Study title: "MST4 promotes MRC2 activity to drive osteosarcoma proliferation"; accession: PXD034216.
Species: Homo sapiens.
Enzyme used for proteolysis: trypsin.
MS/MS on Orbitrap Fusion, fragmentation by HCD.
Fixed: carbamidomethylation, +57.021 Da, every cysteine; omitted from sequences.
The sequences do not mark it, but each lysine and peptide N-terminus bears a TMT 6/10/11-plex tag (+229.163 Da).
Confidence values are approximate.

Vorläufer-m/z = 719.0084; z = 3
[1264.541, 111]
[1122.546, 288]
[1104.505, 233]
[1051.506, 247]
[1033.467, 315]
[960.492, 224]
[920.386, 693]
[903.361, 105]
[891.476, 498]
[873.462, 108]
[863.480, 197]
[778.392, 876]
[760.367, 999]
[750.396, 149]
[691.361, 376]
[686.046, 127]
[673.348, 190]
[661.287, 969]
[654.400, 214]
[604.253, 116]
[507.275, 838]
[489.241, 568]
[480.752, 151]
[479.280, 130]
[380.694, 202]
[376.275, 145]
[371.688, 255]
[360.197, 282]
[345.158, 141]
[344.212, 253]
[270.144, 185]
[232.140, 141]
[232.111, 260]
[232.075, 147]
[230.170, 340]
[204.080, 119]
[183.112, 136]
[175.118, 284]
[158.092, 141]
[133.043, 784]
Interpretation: NYPSSLCALCVGDEQGR [0.99]
Molecular formula: C86[13C]4H144N25[15N]O31S2 | Theoretical neutral mass: 2154.0037 Da | Precursor error: -0.1 ppm | Explained intensity: 76% | Cleavages seen: 13 of 16 | Protein match: Melanotransferrin (MELTF, P08582) | Organism: Homo sapiens | Neutral mass: 2154.003 Da | Residues the ladder does not order: P3-S4, C10-V11, G12-D13
Matched peaks: 133.043 -> immonium C(cam); 158.092 -> y1-NH3; 175.118 -> y1; 204.080 -> internal-CA-CO; 230.170 -> tag ion; 232.075 -> internal-CA; 232.140 -> y2; 344.212 -> b1; 345.158 -> internal-LCA; 360.197 -> y3; 479.280 -> a2; 489.241 -> y4; 507.275 -> b2; 661.287 -> y6; 673.348 -> b4-H2O; 691.361 -> b4; 750.396 -> a5; 778.392 -> b5; 863.480 -> a6; 873.462 -> b6-H2O; 891.476 -> b6; 903.361 -> y8-NH3; 920.386 -> y8; 1033.467 -> y9; 1051.506 -> b7; 1104.505 -> y10; 1122.546 -> b8; 1264.541 -> y11